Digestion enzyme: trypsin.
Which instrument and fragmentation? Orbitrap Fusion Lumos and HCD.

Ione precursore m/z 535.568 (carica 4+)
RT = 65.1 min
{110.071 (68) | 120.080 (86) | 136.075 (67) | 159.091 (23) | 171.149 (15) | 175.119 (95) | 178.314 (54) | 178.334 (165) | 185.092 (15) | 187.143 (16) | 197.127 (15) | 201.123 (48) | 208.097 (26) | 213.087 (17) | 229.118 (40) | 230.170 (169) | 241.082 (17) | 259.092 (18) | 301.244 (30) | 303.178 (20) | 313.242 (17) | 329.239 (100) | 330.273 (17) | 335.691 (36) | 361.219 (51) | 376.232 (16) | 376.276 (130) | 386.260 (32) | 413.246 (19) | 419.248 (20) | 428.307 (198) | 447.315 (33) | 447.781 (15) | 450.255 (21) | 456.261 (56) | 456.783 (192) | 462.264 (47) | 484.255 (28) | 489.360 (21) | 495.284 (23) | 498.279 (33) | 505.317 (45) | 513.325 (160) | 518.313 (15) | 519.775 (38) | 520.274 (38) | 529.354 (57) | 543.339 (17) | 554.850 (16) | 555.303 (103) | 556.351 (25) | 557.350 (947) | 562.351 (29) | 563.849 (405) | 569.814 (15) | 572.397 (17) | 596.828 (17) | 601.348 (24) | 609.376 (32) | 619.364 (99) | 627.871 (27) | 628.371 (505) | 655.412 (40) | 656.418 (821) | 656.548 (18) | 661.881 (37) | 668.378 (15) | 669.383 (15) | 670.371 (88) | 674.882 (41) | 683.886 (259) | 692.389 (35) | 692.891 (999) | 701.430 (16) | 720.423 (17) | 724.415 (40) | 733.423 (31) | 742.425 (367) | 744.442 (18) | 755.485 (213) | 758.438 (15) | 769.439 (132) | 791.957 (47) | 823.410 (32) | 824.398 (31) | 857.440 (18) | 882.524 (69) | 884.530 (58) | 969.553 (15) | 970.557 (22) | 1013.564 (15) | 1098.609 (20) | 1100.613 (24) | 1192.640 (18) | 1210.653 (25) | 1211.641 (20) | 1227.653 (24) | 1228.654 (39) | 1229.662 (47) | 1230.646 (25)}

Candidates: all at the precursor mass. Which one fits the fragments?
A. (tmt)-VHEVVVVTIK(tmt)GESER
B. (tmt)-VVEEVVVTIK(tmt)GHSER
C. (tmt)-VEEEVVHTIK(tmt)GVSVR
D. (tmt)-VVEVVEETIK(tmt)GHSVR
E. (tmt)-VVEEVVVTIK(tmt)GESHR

Best fit: D

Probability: 99%
Assignments: [(692.891, "y10++"), (557.350, "b3"), (656.418, "b4"), (628.371, "y9++"), (563.849, "y8++"), (742.425, "y11++"), (683.886, "y10-H2O++"), (755.485, "b5"), (428.307, "b2"), (456.783, "y6++"), (230.170, "cleaved tag"), (513.325, "y7++"), (555.303, "y5"), (329.239, "b1"), (619.364, "y9-H2O++"), (175.119, "y1"), (110.071, "imm(H)"), (884.530, "b6"), (529.354, "a3"), (361.219, "y3"), (201.123, "VE-CO internal"), (462.264, "y10+++"), (791.957, "y12++"), (229.118, "VE internal"), (498.279, "y4"), (733.423, "y11-H2O++"), (301.244, "a1"), (495.284, "y11+++"), (419.248, "y9+++"), (259.092, "EE internal"), (241.082, "EE-H2O internal"), (572.397, "TIK(tmt) internal"), (376.232, "y8+++"), (1013.564, "b7"), (447.781, "y6-H2O++")]